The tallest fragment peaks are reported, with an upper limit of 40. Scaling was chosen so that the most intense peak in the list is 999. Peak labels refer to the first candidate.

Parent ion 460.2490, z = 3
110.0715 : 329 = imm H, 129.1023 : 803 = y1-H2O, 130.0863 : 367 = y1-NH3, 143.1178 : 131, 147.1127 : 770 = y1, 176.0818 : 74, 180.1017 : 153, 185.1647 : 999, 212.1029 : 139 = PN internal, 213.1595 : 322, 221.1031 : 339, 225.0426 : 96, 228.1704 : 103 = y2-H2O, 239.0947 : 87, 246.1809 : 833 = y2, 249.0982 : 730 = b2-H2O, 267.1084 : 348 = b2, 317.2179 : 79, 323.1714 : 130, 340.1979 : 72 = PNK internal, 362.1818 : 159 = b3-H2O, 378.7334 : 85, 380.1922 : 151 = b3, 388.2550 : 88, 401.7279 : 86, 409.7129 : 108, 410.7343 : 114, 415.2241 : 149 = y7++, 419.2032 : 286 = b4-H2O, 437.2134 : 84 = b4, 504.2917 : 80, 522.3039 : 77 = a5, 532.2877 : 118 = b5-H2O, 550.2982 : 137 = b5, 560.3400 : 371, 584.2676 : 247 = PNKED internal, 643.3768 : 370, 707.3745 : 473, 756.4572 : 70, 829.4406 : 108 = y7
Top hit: EHLGLPNKEDVK
Est. probability: 0.99
Competing matches: none close
Calculated mass: 1377.7252 Da | Precursor error: -0.0 ppm | Bond coverage: 6 of 11 | Protein match: Phosphomethylpyrimidine synthase (thiC, B6EGV1) | Observed mass: 1377.725 Da
Apparently also in the isolation window: VLM[Oxidation]TAAAVK/2 at m/z 460.27, with b2 (213.1595) | y3 (317.2179) | y4 (388.2550) | y6 (560.3400) | y7 (707.3745)

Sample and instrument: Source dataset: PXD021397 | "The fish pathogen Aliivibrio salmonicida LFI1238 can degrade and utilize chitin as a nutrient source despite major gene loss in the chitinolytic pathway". The sample was obtained from Aliivibrio salmonicida LFI1238. Sample conditions: strain: LFI1238; medium: minimal medium with 1% beta-chitin as sole carbon source; time: mid-exponential phase. The enzyme used for digestion was trypsin. MS2 spectra: HCD, acquired on Q Exactive.